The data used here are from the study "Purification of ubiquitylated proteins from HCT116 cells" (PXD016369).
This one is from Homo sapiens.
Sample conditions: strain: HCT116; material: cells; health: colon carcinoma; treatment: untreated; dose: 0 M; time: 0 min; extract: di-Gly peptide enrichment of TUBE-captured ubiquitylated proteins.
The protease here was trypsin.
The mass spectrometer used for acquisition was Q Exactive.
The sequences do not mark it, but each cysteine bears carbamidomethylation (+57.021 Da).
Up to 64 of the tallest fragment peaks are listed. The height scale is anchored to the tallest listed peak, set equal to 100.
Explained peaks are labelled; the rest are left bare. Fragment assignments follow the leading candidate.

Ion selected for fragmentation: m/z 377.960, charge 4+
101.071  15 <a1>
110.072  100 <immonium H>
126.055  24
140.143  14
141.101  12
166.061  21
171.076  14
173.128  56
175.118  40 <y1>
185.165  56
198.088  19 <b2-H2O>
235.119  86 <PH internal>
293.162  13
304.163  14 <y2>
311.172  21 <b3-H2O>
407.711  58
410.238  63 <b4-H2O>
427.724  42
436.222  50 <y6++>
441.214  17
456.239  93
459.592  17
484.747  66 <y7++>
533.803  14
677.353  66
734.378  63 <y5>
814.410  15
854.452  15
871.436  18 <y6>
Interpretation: QSLVLPHSTK[GG]ER
How sure: 90%
Lower-ranked matches: none close
Modified residues: a diglycine remnant of ubiquitin on K10 | Molecular formula: C64H109N21O21 | Theoretical neutral mass: 1507.8107 Da | Cleavages seen: 5 of 11 | Source protein: E3 ubiquitin-protein ligase UHRF1 (UHRF1, Q96T88) | Neutral mass: 1507.811 Da | Order not shown by the fragments: Q1-L5, S8-K10